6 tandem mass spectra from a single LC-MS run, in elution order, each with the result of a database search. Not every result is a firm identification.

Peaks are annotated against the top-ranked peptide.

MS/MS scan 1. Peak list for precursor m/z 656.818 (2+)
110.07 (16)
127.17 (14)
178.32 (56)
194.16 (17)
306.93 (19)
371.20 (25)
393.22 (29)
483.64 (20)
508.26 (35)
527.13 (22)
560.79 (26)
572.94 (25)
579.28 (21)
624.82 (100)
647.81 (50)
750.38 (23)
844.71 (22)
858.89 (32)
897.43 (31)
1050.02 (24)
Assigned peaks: 624.82 -> p-CH4SO++; 647.81 -> p-H2O++; 508.26 -> y4; 897.43 -> y7; 560.79 -> y9-H2O++; 371.20 -> y3; 750.38 -> y6; 110.07 -> H immonium
Interpretation: SSQIM[Oxidation]ELHHSK
Estimated probability: 80%
Alternative assignments: nothing close

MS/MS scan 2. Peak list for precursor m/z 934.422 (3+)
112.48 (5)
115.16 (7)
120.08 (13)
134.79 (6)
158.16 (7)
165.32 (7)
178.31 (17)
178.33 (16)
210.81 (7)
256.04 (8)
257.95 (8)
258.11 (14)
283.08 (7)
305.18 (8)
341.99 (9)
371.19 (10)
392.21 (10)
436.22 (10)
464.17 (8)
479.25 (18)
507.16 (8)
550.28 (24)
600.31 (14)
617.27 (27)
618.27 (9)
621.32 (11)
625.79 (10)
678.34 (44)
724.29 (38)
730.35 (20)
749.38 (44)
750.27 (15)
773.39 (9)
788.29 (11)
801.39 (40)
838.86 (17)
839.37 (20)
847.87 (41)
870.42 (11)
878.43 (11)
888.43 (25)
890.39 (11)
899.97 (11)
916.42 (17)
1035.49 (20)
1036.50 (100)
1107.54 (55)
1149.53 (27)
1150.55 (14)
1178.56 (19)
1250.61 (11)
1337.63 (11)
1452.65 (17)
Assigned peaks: 1036.50 -> y12; 1107.54 -> y13; 678.34 -> y8; 749.38 -> y9; 847.87 -> b17++; 801.39 -> b8; 617.27 -> b6; 1149.53 -> b11; 888.43 -> b9; 550.28 -> y6; 839.37 -> b17-NH3++; 1035.49 -> b10; 730.35 -> b7; 1178.56 -> y14; 479.25 -> y5; 1452.65 -> b14; 838.86 -> b17-H2O++; 258.11 -> int(GEA); 120.08 -> F immonium; 878.43 -> y10; 1337.63 -> b13; 621.32 -> y7; 870.42 -> b9-H2O; 392.21 -> y4; 625.79 -> b12++; 305.18 -> y3
Interpretation: SRSGNDLASFNTSN[Deamidated]GNAATGEAGAASSASK
Estimated probability: 90%
Alternative assignments: nothing close
Intensity explained: 68% | Source protein: FGENESH: predicted gene_6.231 protein (FGENESH: predicted gene_6.231, A0A0K3CET5) | Organism: Rhodotorula toruloides

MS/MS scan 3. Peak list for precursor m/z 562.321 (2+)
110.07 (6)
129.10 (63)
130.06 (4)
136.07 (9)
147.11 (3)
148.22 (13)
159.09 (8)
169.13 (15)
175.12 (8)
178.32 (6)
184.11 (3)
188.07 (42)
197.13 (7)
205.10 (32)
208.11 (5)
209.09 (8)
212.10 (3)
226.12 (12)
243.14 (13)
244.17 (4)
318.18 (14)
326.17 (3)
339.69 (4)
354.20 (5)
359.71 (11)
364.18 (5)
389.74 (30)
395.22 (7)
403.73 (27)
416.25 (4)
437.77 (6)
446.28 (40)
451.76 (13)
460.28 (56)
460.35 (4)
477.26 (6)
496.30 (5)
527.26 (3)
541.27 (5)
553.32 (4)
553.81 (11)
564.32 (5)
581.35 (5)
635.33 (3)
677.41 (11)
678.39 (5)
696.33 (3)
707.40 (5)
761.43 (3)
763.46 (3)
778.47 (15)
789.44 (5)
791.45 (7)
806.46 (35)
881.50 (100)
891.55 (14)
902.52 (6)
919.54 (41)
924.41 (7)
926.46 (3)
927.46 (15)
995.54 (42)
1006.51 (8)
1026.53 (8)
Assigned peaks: 881.50 -> y7; 460.28 -> b8++; 995.54 -> y8; 919.54 -> b8; 806.46 -> b7; 205.10 -> y1; 403.73 -> b7++; 778.47 -> a7; 318.18 -> y2; 891.55 -> a8; 243.14 -> b2; 451.76 -> b8-NH3++; 226.12 -> b2-NH3; 677.41 -> int(PRPNVL); 553.81 -> p-NH3++; 159.09 -> W immonium; 395.22 -> b7-NH3++; 902.52 -> b8-NH3; 496.30 -> b4; 789.44 -> b7-NH3; 707.40 -> b6; 354.20 -> b6++; 553.32 -> p-H2O++; 184.11 -> int(NP-CO); 212.10 -> int(NP)
Interpretation: KNPRPNVLW
Estimated probability: 99%
Alternative assignments: nothing close
Intensity explained: 56%

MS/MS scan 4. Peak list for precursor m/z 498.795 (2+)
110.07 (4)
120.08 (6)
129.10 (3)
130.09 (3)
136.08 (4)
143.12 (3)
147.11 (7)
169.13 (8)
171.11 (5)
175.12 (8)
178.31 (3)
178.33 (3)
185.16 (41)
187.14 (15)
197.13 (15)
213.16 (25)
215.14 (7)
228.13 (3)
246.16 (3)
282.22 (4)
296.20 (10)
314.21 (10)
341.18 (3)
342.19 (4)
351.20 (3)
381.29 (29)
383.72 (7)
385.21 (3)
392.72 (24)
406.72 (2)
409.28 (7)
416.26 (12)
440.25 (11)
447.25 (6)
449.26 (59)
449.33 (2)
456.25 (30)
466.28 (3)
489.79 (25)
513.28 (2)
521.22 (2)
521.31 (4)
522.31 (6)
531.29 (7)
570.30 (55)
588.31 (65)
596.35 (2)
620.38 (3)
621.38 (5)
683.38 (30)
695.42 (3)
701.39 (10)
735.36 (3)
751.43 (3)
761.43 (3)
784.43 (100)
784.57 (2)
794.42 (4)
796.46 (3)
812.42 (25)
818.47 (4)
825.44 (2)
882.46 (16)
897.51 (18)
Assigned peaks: 784.43 -> y8; 449.26 -> y9++; 570.30 -> y6; 185.16 -> a2; 683.38 -> y7; 489.79 -> p-H2O++; 213.16 -> b2; 392.72 -> y8++; 897.51 -> y9; 197.13 -> int(LT-H2O); 187.14 -> int(LT-CO); 416.26 -> y4; 440.25 -> y9-H2O++; 296.20 -> b3-H2O; 314.21 -> b3; 175.12 -> y1; 409.28 -> b4-H2O; 215.14 -> int(LT); 383.72 -> y8-H2O++; 171.11 -> int(IG); 342.19 -> y7++; 246.16 -> y2; 143.12 -> int(IG-CO); 751.43 -> b8; 513.28 -> y5
Interpretation: VLTIGD[Dehydrated]GIAR
Estimated probability: 60%
Alternative assignments: nothing close

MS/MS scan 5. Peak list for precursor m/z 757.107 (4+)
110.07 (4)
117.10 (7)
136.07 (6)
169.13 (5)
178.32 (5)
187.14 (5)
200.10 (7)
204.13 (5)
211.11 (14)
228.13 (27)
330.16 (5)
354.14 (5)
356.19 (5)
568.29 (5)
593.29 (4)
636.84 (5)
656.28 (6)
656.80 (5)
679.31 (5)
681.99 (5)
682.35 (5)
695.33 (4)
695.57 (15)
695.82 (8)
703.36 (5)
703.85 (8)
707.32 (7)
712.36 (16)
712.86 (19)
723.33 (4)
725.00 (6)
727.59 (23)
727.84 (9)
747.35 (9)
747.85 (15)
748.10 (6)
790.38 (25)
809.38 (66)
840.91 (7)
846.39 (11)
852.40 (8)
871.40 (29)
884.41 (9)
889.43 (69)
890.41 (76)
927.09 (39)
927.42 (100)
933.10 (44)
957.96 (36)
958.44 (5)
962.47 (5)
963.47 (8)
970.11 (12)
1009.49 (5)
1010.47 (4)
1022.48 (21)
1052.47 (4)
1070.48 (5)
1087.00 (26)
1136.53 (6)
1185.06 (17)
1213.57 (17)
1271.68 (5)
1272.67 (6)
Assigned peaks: 890.41 -> y25+++; 889.43 -> y16++; 809.38 -> y22+++; 933.10 -> y26+++; 957.96 -> y17++; 871.40 -> y24+++; 228.13 -> b2; 1087.00 -> y19++; 790.38 -> y21+++; 1022.48 -> y18++; 1185.06 -> y21++; 1213.57 -> y22++; 211.11 -> b2-NH3; 852.40 -> y23+++; 840.91 -> y15++; 725.00 -> y19+++; 1136.53 -> y20++; 136.07 -> Y immonium; 356.19 -> b3; 568.29 -> y10++; 682.35 -> y12++; 681.99 -> y18+++; 593.29 -> y16+++; 110.07 -> H immonium
Interpretation: VQQGGEGPVEEHPGMELDRELEYGVGGR at M+1
Estimated probability: 99%
Alternative assignments: nothing close
Intensity explained: 55%

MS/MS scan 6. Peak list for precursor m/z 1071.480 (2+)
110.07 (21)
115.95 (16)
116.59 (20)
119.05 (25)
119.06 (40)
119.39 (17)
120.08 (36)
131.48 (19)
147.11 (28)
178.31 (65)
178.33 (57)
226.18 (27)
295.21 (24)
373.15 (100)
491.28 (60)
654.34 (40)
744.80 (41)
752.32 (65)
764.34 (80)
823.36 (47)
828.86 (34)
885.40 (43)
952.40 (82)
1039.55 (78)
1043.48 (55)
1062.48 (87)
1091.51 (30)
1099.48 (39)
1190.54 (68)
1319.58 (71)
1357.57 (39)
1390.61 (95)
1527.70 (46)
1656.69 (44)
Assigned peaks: 373.15 -> b4; 1390.61 -> y13; 1062.48 -> p-H2O++; 952.40 -> b9; 764.34 -> y14++; 1319.58 -> y12; 1190.54 -> y11; 752.32 -> b7; 491.28 -> y5; 1043.48 -> y10; 823.36 -> b8; 1527.70 -> y14; 1656.69 -> y15; 885.40 -> y16++; 744.80 -> b14++; 654.34 -> y6; 1357.57 -> b13; 1099.48 -> b10; 120.08 -> F immonium; 828.86 -> y15++; 147.11 -> y1; 110.07 -> H immonium
Interpretation: AD[Dehydrated]GFIEHAEFSGNMYGTSVK
Estimated probability: 85%
Alternative assignments: nothing close
Intensity explained: 75%

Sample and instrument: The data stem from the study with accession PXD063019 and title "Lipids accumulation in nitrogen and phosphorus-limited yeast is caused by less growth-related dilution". The study's record names Yarrowia lipolytica and Rhodotorula toruloides. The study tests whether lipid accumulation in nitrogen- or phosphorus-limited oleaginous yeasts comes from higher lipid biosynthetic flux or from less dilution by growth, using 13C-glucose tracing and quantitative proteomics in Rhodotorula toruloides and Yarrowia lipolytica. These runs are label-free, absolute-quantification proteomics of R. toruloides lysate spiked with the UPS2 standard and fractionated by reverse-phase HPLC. Cryomilled cells lysed in SDS, reduced, NEM-alkylated, methanol-chloroform precipitated, UPS2 spiked, LysC/trypsin digested, medium-pH reverse-phase fractionated into 24 fractions; label-free DDA on nLC-1200 with Orbitrap Fusion Lumos, 90-min gradient. Sample conditions: strain: IFO0880; material: cells; method: label-free data-dependent acquisition, Orbitrap Fusion Lumos. Digestion of the proteins employed trypsin. Method used for fragmentation: HCD.